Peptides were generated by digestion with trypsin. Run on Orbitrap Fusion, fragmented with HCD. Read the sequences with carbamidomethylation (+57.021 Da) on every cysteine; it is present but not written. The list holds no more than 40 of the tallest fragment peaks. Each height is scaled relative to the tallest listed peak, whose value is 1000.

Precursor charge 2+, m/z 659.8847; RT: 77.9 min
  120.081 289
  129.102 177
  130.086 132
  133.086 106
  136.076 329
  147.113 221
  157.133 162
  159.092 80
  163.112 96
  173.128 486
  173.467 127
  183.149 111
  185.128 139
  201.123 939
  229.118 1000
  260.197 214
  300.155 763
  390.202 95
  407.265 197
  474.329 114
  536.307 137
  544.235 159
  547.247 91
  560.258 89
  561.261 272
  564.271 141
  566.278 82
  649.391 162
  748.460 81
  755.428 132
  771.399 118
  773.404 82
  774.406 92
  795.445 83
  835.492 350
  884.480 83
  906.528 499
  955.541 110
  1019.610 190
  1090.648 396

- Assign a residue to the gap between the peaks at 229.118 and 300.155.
  The separation is 71.037, consistent with alanine (A) at residue mass 71.037.

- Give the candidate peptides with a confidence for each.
  VEALASILDFLK - confident

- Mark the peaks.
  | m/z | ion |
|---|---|
| 120.081 | imm F |
| 129.102 | y1-H2O |
| 130.086 | y1-NH3 |
| 147.113 | y1 |
| 157.133 | int. AL-CO |
| 185.128 | int. AL |
| 201.123 | a2 |
| 229.118 | b2 |
| 260.197 | y2 |
| 300.155 | b3 |
| 407.265 | y3 |
| 748.460 | y6 |
| 835.492 | y7 |
| 906.528 | y8 |
| 1019.610 | y9 |
| 1090.648 | y10 |

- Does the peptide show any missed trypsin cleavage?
  No missed cleavages.

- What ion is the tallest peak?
  The ion b2 accounts for m/z 229.118: the first 2 residues (VE), charge 1+.

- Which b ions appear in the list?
  b2 and b3.

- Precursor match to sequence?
  theoretical_mz=659.8845; error=+0.3 ppm.